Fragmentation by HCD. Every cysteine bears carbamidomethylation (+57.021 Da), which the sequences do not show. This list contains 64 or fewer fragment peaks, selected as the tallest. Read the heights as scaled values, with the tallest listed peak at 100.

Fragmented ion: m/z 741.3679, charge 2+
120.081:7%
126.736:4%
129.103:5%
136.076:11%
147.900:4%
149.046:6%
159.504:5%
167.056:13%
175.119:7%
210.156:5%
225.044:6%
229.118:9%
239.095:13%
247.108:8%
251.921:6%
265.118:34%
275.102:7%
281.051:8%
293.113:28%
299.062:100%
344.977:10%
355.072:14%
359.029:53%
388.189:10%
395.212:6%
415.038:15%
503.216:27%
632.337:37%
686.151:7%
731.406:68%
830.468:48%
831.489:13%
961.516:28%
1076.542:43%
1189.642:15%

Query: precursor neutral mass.
M = (m/z − 1.00728) × 2 = 1480.721 Da.

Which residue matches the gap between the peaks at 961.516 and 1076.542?
The two peaks differ by 115.026; this matches aspartate (D), residue mass 115.027.

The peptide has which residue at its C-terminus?
That is arginine (R).

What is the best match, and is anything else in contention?
1) EYLDMVVNETLR, 99%

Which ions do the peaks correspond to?
y(6) = 731.406; y(7) = 830.468; y(9) = 1076.542; y(5) = 632.337; a(2) = 265.118; b(2) = 293.113; y(8) = 961.516; b(4)-H2O = 503.216; Imm-Y = 136.076; b(3)-H2O = 388.189; internal LD = 229.118; b(2)-H2O = 275.102; y(1) = 175.119

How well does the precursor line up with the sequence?
Calculation gives m/z 741.3689, hence an error of -1.3 ppm.

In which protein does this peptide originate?
Cytochrome P450 3A4 (CYP3A4, P08684), residues 354 to 365; the same sequence is also encoded elsewhere (other genes: 3).

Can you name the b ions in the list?
b2.